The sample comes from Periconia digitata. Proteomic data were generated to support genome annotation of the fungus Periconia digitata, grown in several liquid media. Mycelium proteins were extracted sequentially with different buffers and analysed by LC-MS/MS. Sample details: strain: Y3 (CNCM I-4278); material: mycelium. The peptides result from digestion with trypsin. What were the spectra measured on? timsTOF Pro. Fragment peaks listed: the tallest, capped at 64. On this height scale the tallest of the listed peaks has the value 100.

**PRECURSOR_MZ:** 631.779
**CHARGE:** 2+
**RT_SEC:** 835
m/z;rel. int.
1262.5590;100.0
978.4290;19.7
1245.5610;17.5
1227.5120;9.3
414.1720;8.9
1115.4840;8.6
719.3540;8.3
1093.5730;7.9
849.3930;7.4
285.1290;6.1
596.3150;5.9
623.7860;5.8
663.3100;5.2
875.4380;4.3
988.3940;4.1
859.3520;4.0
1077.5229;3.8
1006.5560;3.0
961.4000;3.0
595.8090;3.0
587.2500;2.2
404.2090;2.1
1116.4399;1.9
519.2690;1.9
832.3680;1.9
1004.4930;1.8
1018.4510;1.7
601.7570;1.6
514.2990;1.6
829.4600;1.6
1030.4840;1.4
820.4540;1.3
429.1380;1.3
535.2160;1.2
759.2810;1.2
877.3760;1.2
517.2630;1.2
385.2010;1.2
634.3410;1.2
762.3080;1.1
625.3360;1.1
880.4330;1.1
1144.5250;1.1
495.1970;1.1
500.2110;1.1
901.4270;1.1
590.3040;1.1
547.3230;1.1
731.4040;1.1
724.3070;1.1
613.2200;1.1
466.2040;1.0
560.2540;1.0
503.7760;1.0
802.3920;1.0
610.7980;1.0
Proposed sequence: FHEWC[Carbamidomethyl]VEQK
Confidence: 99%
Other candidates: none in contention
Elemental formula: C57H79N15O16S
Calculated mass: 1261.5550 Da
Intensity explained: 61%
Cleavages seen: 7 of 8
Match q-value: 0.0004
From protein: Mannitol-1-phosphate 5-dehydrogenase (PDIGIT_LOCUS10693, A0A9W4XR37)
Location: 181-189
Organism: Periconia digitata
Peak annotations:
285.1290,b2
404.2090,y3
414.1720,b3
663.3100,y5
832.3680,y6-NH3
849.3930,y6
859.3520,b6
961.4000,y7-NH3
978.4290,y7
988.3940,b7
1115.4840,y8
1116.4399,b8
1262.5590,prec